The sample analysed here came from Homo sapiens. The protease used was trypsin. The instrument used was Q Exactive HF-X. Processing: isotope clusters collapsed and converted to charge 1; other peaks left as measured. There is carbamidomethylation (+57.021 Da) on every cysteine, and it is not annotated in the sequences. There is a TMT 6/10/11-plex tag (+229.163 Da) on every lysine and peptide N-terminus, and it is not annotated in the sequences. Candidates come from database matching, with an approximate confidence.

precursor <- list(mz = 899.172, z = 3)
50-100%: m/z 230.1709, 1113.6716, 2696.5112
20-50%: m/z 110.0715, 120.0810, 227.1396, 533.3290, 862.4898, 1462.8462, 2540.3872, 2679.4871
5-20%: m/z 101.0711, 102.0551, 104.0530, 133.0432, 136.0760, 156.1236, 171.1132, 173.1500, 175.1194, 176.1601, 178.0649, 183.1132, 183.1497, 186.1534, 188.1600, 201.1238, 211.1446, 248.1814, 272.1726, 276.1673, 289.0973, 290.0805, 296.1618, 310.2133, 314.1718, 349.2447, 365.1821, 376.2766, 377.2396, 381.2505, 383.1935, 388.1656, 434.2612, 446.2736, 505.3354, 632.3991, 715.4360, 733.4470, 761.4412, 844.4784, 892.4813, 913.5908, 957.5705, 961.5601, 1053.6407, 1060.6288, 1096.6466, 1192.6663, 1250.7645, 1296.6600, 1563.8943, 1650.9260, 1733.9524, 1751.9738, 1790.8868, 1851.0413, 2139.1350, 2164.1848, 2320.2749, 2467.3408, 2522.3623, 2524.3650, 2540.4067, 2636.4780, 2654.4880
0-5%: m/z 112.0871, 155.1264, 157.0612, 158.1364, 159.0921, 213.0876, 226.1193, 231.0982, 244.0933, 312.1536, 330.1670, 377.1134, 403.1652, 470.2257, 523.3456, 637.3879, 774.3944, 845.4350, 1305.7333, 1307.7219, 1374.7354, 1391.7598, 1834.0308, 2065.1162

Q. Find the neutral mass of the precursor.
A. 2694.494 Da, from (m/z − 1.00728) × 3.

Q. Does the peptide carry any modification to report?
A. The answer is no.

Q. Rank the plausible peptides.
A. FGVVTEVVMIYDAEKQRPR, 99%

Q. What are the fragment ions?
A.
175.1194 y1 +R
272.1726 y2 +P
913.5908 y5 +KQR
1113.6716 y7 +AE
1391.7598 y9 +YD
1834.0308 y13
377.2396 b1 +F
434.2612 b2 +G
533.3290 b3 +V
632.3991 b4 +V
733.4470 b5 +T
862.4898 b6 +E
961.5601 b7 +V
1060.6288 b8 +V
1096.6466 y7-NH3
1374.7354 y9-NH3
715.4360 b5-H2O
844.4784 b6-H2O
349.2447 a1
505.3354 a3
312.1536 int(VTE-H2O)
330.1670 int(VTE)
101.0711 imm(Q)
102.0551 imm(E)
104.0530 imm(M)
112.0871 imm(R-NH3)
120.0810 imm(F)
136.0760 imm(Y)
230.1709 tag ion

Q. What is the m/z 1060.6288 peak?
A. It is b8 at m/z 1060.6288: the first 8 residues (FGVVTEVV), charge 1+.